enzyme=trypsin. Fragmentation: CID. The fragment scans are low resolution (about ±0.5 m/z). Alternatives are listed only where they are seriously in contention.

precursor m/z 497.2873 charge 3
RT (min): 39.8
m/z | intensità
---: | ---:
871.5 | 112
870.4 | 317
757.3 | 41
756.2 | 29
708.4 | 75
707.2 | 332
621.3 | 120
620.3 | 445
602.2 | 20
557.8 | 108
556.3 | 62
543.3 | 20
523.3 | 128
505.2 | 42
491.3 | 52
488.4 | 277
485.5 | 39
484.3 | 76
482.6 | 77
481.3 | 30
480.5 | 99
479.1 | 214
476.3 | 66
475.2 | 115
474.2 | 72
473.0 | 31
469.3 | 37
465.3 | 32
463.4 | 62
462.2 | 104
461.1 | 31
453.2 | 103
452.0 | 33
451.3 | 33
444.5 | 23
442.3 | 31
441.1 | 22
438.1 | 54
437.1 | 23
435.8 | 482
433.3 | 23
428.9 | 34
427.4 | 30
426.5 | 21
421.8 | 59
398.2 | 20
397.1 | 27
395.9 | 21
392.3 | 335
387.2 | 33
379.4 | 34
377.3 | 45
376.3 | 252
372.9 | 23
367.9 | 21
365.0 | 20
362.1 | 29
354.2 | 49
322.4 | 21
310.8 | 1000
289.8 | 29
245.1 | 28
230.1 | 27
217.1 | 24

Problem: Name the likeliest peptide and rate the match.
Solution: (tmt)-GPPPEYPFK(tmt) 99%

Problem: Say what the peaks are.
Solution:
- 310.8: y_3(2+)
- 435.8: b_6(2+)
- 620.3: y_3
- 392.3: y_4(2+)
- 707.2: b_5
- 870.4: b_6
- 376.3: y_1
- 523.3: y_2
- 621.3: y_3 13C
- 475.2: b_7-H2O(2+)
- 871.5: b_6 13C
- 557.8: b_8(2+)
- 453.2: a_3
- 708.4: b_5 13C
- 377.3: y_1 13C